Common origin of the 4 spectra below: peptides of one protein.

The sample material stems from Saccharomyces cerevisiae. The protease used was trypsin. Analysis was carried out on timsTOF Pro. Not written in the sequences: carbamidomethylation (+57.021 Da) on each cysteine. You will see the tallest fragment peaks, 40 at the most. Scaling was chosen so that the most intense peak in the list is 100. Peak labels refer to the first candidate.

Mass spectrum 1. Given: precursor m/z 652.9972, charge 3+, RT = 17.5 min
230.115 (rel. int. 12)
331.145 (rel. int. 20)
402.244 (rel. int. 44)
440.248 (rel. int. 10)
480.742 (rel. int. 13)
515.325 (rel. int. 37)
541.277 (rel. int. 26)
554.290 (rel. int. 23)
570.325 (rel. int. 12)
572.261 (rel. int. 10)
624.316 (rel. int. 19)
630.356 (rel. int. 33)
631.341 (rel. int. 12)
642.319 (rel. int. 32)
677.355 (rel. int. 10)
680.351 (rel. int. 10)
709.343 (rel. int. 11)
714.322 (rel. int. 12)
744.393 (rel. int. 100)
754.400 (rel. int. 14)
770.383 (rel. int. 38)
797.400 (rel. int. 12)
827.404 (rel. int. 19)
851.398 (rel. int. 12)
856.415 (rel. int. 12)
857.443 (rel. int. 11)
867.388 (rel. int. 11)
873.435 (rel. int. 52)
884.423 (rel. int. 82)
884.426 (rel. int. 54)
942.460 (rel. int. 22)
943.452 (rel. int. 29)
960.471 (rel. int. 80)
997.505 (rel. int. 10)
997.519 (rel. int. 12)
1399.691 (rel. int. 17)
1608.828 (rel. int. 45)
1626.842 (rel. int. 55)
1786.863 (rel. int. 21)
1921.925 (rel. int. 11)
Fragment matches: 402.244 (y3) | 515.325 (y4) | 630.356 (y5) | 744.393 (y6) | 873.435 (y7) | 960.471 (y8) | 480.742 (y8 2+) | 1626.842 (y14) | 1786.863 (y15) | 331.145 (b3) | 541.277 (b5) | 642.319 (b6) | 770.383 (b7) | 884.426 (b8) | 997.519 (b9) | 856.415 (y7-NH3) | 942.460 (y8-H2O) | 943.452 (y8-NH3) | 1399.691 (y12-NH3) | 1608.828 (y14-H2O) | 624.316 (b6-H2O) | 867.388 (b8-NH3) | 440.248 (internal-PLTQ) | 554.290 (internal-PLTQN)
Match: VACPLTQNLSENDLINR
Confidence in the match: 0.99

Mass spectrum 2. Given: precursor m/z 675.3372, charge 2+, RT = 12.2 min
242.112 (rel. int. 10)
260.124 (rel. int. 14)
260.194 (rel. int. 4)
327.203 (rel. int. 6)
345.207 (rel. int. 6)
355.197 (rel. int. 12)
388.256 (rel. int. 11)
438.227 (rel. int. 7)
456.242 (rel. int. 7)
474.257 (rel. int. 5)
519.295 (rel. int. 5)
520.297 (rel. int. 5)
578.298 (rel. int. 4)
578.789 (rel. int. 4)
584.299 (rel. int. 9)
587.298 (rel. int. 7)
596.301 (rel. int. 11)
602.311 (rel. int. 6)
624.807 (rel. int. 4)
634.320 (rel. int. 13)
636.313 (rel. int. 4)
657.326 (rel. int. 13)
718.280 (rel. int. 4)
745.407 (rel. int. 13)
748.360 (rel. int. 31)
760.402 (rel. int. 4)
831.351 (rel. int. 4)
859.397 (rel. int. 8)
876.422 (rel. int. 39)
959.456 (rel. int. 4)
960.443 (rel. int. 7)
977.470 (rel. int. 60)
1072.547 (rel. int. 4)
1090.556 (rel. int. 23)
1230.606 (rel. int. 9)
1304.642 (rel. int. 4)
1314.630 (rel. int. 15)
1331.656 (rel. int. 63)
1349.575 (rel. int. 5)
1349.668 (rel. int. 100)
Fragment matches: 260.194 (y2) | 388.256 (y3) | 519.295 (y4) | 634.320 (y5) | 748.360 (y6) | 876.422 (y7) | 977.470 (y8) | 1090.556 (y9) | 596.301 (y10 2+) | 624.807 (y11 2+) | 260.124 (b3) | 474.257 (b5) | 602.311 (b6) | 859.397 (y7-NH3) | 959.456 (y8-H2O) | 960.443 (y8-NH3) | 1072.547 (y9-H2O) | 587.298 (y10-H2O 2+) | 1230.606 (y11-H2O) | 242.112 (b3-H2O) | 355.197 (b4-H2O) | 456.242 (b5-H2O) | 584.299 (b6-H2O) | 1349.668 (precursor)
Match: TGTLTQNDMQLK
Confidence in the match: 0.99

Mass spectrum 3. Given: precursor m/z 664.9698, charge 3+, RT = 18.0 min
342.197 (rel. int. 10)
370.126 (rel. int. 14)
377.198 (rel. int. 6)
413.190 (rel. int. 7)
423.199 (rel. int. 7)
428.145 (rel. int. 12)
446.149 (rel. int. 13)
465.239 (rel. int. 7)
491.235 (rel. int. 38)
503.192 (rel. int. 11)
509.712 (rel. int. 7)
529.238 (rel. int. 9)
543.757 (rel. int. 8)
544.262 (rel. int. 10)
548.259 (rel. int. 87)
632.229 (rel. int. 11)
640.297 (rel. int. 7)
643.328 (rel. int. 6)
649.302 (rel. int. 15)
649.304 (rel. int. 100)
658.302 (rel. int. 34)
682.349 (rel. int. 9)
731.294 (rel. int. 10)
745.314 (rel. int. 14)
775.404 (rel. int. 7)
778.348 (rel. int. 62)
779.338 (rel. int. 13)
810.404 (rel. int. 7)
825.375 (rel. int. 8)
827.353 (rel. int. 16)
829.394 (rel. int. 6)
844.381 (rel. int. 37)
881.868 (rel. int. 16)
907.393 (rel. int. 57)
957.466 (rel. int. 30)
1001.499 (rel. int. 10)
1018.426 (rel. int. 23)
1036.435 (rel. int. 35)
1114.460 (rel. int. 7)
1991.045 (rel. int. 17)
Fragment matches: 377.198 (y3) | 491.235 (y4) | 548.259 (y5) | 649.304 (y6) | 778.348 (y7) | 907.393 (y8) | 1036.435 (y9) | 342.197 (b3) | 658.302 (b6) | 844.381 (b7) | 957.466 (b8) | 1018.426 (y9-H2O) | 509.712 (y9-H2O 2+) | 881.868 (y15-H2O 2+) | 640.297 (b6-H2O) | 827.353 (b7-NH3) | 446.149 (internal-ESND) | 529.238 (internal-NDWL)
Match: IVESNDWLEEETGNMAR
Confidence in the match: 0.99

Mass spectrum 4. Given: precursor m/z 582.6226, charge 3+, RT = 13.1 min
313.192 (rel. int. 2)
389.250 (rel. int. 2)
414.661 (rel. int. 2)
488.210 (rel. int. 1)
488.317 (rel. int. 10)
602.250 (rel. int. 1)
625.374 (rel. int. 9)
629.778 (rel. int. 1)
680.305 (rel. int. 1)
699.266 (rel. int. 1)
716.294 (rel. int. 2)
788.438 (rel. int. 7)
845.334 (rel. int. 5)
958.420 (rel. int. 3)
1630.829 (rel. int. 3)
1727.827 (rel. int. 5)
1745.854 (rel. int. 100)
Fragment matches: 389.250 (y3) | 488.317 (y4) | 625.374 (y5) | 313.192 (y5 2+) | 788.438 (y6) | 1630.829 (y13) | 488.210 (b4) | 602.250 (b5) | 716.294 (b6) | 845.334 (b7) | 958.420 (b8) | 629.778 (b10 2+) | 699.266 (b6-NH3) | 414.661 (b7-NH3 2+) | 1745.854 (precursor)
Match: DRESNNELYHVITR
Confidence in the match: 0.99

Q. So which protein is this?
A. Phospholipid-transporting ATPase NEO1 (NEO1, P40527).

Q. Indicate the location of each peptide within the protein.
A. DRESNNELYHVITR (248-261), VACPLTQNLSENDLINR (317-333), TGTLTQNDMQLK (505-516), IVESNDWLEEETGNMAR (673-689).

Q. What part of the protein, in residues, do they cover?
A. 5% of the sequence (60 out of 1151 residues).